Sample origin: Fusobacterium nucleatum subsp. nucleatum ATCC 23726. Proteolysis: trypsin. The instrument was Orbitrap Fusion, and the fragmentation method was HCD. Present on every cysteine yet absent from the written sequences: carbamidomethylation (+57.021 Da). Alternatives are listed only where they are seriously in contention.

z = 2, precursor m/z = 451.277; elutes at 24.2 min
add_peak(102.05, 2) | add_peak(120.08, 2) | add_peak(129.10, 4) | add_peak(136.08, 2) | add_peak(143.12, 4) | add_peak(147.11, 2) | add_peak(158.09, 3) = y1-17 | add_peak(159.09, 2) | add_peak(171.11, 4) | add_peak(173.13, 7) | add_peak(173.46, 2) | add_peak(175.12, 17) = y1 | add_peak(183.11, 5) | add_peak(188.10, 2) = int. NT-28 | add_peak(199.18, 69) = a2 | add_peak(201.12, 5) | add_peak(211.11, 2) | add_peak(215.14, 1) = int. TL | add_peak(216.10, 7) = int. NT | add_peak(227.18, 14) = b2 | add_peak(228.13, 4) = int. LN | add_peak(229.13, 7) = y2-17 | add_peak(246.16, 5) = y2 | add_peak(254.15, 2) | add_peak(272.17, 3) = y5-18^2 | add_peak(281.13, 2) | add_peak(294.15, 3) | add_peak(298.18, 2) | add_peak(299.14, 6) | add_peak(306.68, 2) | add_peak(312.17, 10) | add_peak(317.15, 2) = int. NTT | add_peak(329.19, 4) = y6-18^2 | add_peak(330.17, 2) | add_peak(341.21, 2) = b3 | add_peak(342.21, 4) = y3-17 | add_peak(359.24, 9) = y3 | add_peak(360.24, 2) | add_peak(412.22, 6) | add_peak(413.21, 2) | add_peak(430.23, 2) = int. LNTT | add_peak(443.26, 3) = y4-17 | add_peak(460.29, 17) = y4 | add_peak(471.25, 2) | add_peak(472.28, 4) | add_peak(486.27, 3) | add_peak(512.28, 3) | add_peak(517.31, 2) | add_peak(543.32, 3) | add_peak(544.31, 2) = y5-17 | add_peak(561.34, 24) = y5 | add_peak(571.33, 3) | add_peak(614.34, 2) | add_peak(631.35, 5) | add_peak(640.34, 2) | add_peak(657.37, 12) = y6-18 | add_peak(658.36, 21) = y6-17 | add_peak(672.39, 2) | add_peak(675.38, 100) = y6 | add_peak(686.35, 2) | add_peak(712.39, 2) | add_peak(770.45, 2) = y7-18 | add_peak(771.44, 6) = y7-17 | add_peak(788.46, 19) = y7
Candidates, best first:
1) LLNTTLAR (confident, 99%)
Modifications: none
Molecular formula: C39H72N12O12
Monoisotopic mass: 900.5393 Da
Backbone bonds with an ion: 7 of 7
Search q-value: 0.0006
Protein: Serine/threonine protein kinase (HMPREF0397_2114, D5RFX9)
Protein positions: 232-239
Residues whose order the peaks leave open: none